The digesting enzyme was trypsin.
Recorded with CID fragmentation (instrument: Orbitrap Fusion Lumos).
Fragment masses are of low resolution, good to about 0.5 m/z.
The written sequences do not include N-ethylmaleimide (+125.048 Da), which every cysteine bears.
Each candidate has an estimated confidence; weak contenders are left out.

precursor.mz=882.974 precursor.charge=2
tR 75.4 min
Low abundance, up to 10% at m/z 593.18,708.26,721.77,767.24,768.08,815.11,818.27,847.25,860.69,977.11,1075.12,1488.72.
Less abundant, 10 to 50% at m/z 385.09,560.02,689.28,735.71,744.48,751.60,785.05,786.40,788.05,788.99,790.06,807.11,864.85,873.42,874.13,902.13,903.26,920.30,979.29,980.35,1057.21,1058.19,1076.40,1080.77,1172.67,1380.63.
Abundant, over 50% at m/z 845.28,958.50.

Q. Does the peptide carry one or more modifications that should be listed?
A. No reportable modification.

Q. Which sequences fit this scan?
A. {"LYTNTDVIGVETAGALK": "99%"}

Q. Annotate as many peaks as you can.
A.
y_6 560.02
b_5 593.18
y_7 689.28
b_6 708.26
y_8 788.05
b_7-NH3 790.06
b_7 807.11
y_9 845.28
precursor-H2O^2 874.13
b_8-NH3 903.26
b_8 920.30
y_10 958.50
b_9 977.11
b_10 1076.40
y_12 1172.67
y_15 1488.72

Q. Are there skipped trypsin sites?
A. Zero.

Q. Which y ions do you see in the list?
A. y6, y7, y8, y9, y10, y12 and y15.

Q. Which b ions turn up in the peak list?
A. b5, b6, b7, b8, b9 and b10.